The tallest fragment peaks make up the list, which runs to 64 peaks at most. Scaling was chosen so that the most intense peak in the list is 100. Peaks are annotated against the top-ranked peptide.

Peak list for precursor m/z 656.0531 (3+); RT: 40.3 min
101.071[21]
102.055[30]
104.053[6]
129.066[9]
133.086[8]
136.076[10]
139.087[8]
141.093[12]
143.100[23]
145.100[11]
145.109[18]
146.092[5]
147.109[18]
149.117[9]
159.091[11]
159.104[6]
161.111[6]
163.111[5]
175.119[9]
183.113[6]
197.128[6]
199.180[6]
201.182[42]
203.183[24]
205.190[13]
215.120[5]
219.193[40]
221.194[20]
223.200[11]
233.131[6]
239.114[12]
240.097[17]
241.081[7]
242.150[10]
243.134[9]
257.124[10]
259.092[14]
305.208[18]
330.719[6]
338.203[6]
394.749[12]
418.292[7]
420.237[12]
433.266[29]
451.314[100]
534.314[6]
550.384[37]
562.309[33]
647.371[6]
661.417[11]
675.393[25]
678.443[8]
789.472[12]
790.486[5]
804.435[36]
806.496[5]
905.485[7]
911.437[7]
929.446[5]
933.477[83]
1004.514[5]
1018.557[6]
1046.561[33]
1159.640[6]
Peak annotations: 451.314 y1; 550.384 y2; 678.443 y3; 806.496 y4; 433.266 b1; 562.309 b2; 675.393 b3; 804.435 b4; 933.477 b5; 1046.561 b6; 1159.640 b7; 661.417 y3-17; 789.472 y4-17; 534.314 a2; 905.485 a5; 241.081 EE-18 internal; 242.150 IQ internal; 243.134 EL internal; 257.124 QQ internal; 259.092 EE internal; 101.071 imm. Q; 102.055 imm. E; 305.208 whole tag
Top candidate: [iTRAQ8plex]-QELEELIQQVK[iTRAQ8plex] selected as M+1
How sure: confident
Competing matches: -
PTMs: an iTRAQ 8-plex tag on the N-terminus and an iTRAQ 8-plex tag on K11
Elemental formula: C73[13C]14H149N21[15N]2O27
Calculated monoisotopic mass: 1964.1404 Da
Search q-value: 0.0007
Protein match: Aldehyde-alcohol dehydrogenase (MAE_49340, B0JW13)
Protein positions: 7-17
Precursor neutral mass: 1965.137 Da (M+1 peak)

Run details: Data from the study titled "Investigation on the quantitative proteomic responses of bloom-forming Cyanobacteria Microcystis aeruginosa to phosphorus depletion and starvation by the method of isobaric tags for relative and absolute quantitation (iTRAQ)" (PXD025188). The sample derives from Microcystis aeruginosa. Recorded for this sample: strain: FACHB-905; material: cells; medium: BG-11 with varied phosphorus; time: 7 days; mixed conditions: phosphorus 5.4 mg/L (2 replicates), 0.054 mg/L (3 replicates), 0 mg/L (3 replicates); fraction: SCX fraction 6. The enzyme used for digestion was trypsin. Which instrument and fragmentation? Q Exactive HF and HCD.